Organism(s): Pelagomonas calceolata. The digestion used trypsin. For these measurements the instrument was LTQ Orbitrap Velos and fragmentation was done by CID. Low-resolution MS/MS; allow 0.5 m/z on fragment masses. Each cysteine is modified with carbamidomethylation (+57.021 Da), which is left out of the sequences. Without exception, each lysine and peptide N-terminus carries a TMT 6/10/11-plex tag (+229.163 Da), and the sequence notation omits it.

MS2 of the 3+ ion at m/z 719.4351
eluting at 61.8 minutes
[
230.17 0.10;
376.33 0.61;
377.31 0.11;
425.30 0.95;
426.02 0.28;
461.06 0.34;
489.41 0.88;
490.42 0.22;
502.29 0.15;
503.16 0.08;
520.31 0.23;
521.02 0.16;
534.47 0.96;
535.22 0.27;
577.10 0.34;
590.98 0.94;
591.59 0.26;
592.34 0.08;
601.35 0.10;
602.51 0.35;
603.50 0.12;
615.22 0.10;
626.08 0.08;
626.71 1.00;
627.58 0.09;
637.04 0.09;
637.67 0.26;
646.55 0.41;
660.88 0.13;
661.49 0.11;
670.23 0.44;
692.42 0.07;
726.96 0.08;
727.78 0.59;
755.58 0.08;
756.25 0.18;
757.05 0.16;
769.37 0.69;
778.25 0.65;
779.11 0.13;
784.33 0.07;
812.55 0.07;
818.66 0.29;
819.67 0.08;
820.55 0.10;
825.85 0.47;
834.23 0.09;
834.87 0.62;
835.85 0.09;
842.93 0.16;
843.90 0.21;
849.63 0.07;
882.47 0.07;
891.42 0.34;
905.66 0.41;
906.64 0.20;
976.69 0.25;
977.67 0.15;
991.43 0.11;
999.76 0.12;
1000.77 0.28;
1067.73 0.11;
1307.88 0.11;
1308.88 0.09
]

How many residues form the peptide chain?
Peptide length = 13 residues.

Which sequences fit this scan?
* KFDAFLASDTLIK (confident, 99%)

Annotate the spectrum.
626.71 is b(7)^2+, 534.47 is b(5)^2+, 425.30 is b(3)^2+, 590.98 is b(6)^2+, 489.41 is y(2), 778.25 is b(10)^2+, 834.87 is b(11)^2+, 376.33 is y(1), 727.78 is b(9)^2+, 670.23 is b(8)^2+, 905.66 is y(6), 602.51 is y(3), 891.42 is b(12)^2+, 461.06 is b(4)^2+, 818.66 is y(5), 976.69 is y(7), 490.42 is y(2) M+1, 906.64 is y(6) M+1, 977.67 is y(7) M+1, 603.50 is y(3) M+1, 1067.73 is b(5), 1307.88 is y(10), 377.31 is y(1) M+1, 1308.88 is y(10) M+1, 819.67 is y(5) M+1, 849.63 is b(3)

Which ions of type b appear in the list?
b3, b4, b5, b6, b7, b8, b9, b10, b11 and b12.

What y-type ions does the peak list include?
y1, y2, y3, y5, y6, y7 and y10.

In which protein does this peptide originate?
Ribosomal protein (PCAL00307_LOCUS3326, A0A7S4E450), residues 117 to 129.

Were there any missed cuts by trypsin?
n = 1; after K1.